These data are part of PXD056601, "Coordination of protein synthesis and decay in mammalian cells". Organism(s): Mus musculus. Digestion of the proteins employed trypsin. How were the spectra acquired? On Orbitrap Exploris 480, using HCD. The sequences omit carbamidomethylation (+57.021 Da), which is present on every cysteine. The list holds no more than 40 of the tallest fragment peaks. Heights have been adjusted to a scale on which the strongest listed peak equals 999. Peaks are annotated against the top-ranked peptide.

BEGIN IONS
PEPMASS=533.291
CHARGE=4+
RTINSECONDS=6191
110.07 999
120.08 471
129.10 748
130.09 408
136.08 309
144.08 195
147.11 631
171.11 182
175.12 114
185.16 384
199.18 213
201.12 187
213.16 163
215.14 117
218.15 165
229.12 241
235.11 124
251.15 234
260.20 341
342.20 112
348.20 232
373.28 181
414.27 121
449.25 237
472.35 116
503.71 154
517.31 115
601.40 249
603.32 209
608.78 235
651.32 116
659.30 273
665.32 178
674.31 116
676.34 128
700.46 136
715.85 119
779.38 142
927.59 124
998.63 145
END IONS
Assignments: [(147.11, "y1"), (260.20, "y2"), (373.28, "y3"), (472.35, "y4"), (601.40, "y5"), (700.46, "y6"), (927.59, "y8"), (998.63, "y9"), (449.25, "b4"), (651.32, "b6"), (659.30, "b13++"), (715.85, "b14++"), (129.10, "y1-H2O"), (130.09, "y1-NH3"), (171.11, "a2"), (185.16, "internal IV-CO"), (201.12, "internal VE-CO"), (213.16, "internal IV"), (229.12, "internal VE"), (251.15, "internal LH"), (342.20, "internal IVE"), (348.20, "internal PLH"), (110.07, "Imm-H")]
Proposed peptides:
- TPLHMAASEGHANIVEVLLK - firm
PTMs: none; Share of listed intensity explained: 68%; Bond coverage: 11 of 19; Protein match: GA-binding protein subunit beta-1 (Gabpb1, Q00420); Position in protein: 73-92; Taxon: Mus musculus; Neutral mass: 2129.135 Da; Order taken from the database: T1-H4, M5-A6, A7-H11